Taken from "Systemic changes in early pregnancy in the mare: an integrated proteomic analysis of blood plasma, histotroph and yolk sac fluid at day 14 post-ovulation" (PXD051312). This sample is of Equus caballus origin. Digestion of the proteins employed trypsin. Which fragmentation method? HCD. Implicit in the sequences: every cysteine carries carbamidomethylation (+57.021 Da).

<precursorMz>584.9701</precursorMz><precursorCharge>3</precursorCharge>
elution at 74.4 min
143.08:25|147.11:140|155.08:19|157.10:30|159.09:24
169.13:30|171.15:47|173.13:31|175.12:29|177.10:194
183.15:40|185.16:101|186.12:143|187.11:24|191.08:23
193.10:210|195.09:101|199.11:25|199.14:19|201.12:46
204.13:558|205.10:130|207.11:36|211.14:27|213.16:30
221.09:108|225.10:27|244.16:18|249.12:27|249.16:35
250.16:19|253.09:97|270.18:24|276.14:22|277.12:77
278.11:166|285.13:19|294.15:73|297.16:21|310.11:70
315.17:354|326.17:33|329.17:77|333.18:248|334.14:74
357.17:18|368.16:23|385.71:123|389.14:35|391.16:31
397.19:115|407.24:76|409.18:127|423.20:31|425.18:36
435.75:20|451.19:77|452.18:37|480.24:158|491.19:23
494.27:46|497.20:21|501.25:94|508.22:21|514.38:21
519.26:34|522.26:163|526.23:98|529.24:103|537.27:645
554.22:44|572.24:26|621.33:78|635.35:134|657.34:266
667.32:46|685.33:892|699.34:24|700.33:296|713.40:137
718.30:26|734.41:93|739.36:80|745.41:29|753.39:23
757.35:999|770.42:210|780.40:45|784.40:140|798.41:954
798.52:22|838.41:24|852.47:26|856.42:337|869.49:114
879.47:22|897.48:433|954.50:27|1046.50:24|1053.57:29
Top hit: YLDHGVLVVGYGFEGK
Estimated probability: 99%
Mods: none
Calculated mass: 1751.8883 Da
Precursor error: +0.1 ppm
Cleavages seen: 11 of 15
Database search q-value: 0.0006
Protein match: Cathepsin L (CTSL, F7BZ41)
Precursor neutral mass: 1751.888 Da
Annotated peaks:
mz,ion
147.11,y1
204.13,y2
333.18,y3
480.24,y4
537.27,y5
700.33,y6
757.35,y7
856.42,y8
529.24,b4
685.33,b6
798.41,b7
897.48,b8
1053.57,b10
186.12,y2-H2O
187.11,y2-NH3
315.17,y3-H2O
519.26,y5-H2O
838.41,y8-H2O
667.32,b6-H2O
780.40,b7-H2O
879.47,b8-H2O
249.16,a2
501.25,a4
657.34,a6
770.42,a7
869.49,a8
157.10,internal-GV
171.15,internal-VV-CO
177.10,internal-GF-CO
185.16,internal-VL-CO
193.10,internal-GY-CO
195.09,internal-HG
199.14,internal-VV
205.10,internal-GF
213.16,internal-VL
221.09,internal-GY
225.10,internal-DH-CO
249.12,internal-FE-CO
253.09,internal-DH
270.18,internal-GVL
277.12,internal-FE
278.11,internal-GYG
294.15,internal-HGV
310.11,internal-DHG
334.14,internal-GFE
368.16,internal-YGF
391.16,internal-GFEG
407.24,internal-HGVL
409.18,internal-DHGV
423.20,internal-LDHG
497.20,internal-YGFE